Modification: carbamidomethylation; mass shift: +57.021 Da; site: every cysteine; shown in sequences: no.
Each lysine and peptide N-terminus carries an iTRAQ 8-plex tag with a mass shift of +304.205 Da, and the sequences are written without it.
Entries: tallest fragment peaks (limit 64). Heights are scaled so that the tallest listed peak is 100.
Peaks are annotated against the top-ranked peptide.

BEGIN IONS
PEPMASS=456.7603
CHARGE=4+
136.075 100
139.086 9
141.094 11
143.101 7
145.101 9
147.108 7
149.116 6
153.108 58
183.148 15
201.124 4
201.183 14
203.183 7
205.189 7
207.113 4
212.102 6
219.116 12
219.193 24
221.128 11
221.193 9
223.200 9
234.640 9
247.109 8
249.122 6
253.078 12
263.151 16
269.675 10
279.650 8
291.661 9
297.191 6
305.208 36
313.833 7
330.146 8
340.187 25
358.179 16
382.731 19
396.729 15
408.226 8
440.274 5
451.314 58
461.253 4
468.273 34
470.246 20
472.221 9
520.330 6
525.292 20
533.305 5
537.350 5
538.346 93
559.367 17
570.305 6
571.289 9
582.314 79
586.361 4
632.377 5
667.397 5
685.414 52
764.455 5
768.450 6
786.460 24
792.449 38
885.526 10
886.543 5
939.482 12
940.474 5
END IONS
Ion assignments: y1 +K = 451.314 | y2 +S = 538.346 | y2^2 = 269.675 | y3 +F = 685.414 | y4 +T = 786.460 | y5 +V = 885.526 | b1 +Y = 468.273 | b2 +G = 525.292 | b3 +G = 582.314 | b5 +PI = 792.449 | b6 +M(ox) = 939.482 | y2-H2O = 520.330 | y3-H2O = 667.397 | y4-H2O = 768.450 | a1 = 440.274 | a5 = 764.455 | int GGP = 212.102 | int M(ox)V-CO = 219.116 | int TF-CO = 221.128 | int M(ox)V = 247.109 | int TF = 249.122 | int PIM(ox) = 358.179 | Imm-Y = 136.075 | intact tag = 305.208
Putative IDs: {"YGGPIM(ox)VTFSK": "99%"}
Formula: C70[13C]14H134N18[15N]2O22S
Monoisotopic mass: 1823.0113 Da
Explained intensity: 60%
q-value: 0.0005
Stretches of unproven order: P4-I5

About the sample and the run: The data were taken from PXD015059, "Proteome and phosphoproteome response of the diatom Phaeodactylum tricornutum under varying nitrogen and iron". The sample was prepared from Phaeodactylum tricornutum. Experimental condition: material: cells. Enzymatic digestion was performed using trypsin. Analysis was carried out on LTQ Orbitrap Velos.